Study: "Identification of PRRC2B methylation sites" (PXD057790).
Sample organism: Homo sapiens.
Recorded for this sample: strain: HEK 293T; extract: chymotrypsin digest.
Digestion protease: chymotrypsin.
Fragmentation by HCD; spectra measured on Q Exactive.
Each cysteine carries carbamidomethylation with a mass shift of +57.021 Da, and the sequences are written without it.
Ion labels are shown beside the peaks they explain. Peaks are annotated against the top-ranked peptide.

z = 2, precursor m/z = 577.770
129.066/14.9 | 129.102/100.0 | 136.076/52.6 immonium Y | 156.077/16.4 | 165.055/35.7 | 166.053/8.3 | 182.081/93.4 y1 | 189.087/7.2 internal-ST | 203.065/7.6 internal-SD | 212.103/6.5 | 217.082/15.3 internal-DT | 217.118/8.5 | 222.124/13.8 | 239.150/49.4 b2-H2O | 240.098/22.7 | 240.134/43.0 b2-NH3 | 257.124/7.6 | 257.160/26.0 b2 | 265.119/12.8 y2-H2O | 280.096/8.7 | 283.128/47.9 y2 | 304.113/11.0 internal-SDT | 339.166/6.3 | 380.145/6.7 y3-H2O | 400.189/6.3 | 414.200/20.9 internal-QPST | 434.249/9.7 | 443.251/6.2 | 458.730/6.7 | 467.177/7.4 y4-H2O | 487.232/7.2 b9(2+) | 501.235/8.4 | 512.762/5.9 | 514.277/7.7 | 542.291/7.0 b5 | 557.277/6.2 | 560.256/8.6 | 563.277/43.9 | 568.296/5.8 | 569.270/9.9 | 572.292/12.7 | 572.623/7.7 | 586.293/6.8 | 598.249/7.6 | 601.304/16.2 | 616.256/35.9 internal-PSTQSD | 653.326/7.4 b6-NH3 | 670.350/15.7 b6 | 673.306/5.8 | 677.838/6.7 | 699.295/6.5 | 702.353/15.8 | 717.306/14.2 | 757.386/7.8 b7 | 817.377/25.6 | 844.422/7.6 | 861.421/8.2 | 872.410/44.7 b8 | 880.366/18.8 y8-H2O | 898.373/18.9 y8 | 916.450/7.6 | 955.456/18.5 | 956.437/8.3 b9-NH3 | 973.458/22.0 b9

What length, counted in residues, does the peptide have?
It has 10 residues.

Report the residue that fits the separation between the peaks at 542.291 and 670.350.
It works out to 128.059, which fits glutamine (Q) (residue mass 128.059).

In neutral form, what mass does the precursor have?
By the relation M = (m/z − 1.00728) × 2, M is 1153.525 Da.

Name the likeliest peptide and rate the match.
KQPSTQSDTY
How sure: near certain, 99%

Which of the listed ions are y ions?
y1, y2 and y8.

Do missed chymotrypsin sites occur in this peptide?
Count: 0.